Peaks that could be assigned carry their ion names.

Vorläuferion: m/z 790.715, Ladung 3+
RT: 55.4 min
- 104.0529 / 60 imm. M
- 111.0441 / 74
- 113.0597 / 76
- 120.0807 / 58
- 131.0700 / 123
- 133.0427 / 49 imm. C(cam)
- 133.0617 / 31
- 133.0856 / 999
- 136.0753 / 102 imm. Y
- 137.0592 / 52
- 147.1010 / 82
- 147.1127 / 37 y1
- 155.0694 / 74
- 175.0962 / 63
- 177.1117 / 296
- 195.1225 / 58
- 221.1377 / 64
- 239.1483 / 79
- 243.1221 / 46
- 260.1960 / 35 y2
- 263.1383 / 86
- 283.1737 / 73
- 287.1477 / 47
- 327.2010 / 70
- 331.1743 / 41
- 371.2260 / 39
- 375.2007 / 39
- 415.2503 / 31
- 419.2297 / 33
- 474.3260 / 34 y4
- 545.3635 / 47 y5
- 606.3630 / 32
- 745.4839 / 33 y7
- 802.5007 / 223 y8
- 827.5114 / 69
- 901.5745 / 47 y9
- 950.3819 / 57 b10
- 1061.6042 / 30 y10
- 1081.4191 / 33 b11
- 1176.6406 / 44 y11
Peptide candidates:
1. AATGDAGYQDMLDC[Carbamidomethyl]VGSIATLLK [0.99]
Monoisotopic mass: 2369.1243 Da
Backbone bonds with an ion: 11 of 22
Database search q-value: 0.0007
Termini: one end was not made by the enzyme
Order not fixed by the main ion series: A1-D10, S17-I18, T20-L21

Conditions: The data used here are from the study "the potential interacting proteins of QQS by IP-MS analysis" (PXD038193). Biological source: Arabidopsis thaliana. Conditions of this sample: material: anthers; time: flower stage 12-15; genotype: QQS overexpression (35S:QQS-Flag); extract: anti-FLAG immunoprecipitation. Proteolysis was carried out with trypsin. The fragmentation method was HCD, and the measurements were made on LTQ.